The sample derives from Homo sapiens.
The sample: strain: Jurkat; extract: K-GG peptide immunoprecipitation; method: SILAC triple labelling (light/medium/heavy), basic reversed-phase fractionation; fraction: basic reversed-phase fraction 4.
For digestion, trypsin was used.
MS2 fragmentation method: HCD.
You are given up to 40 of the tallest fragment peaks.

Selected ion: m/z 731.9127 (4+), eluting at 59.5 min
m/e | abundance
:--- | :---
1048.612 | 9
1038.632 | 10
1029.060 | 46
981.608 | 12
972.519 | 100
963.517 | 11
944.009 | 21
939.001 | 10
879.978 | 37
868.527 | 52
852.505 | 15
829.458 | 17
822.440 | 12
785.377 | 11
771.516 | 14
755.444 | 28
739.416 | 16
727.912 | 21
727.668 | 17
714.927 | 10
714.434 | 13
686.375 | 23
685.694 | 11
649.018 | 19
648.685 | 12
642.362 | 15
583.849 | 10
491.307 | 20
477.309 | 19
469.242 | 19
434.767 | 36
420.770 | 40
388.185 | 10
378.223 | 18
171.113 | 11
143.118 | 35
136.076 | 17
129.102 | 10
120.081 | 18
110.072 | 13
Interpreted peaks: y7 at 771.516; y12^2 at 714.434; y14^2 +DD at 829.458; y15^2 +T at 879.978; y16^2 +Q at 944.009; y17^2 +G at 972.519; y17^3 at 648.685; y18^2 +L at 1029.060; y18^3 at 686.375; b5 at 642.362; b6 +L at 755.444; b6^2 at 378.223; b7 +L at 868.527; b7^2 at 434.767; b8 +L at 981.608; b8^2 at 491.307; b9 +G at 1038.632; b10^2 +Q at 583.849; b17^3 at 685.694; y1-H2O at 129.102; y17-H2O^2 at 963.517; precursor-NH3^4 at 727.668; internal LG-CO at 143.118; internal LG at 171.113; imm H at 110.072; imm Y at 136.076; y17^3 iso1 at 649.018
Candidates, best first:
1. RKEIDLLLGQTDDTRYHVLVNLGKK - fairly confident, 90%
Explained intensity: 75%
Source protein: U5 small nuclear ribonucleoprotein 200 kDa helicase (SNRNP200, O75643)
Residues: 154-178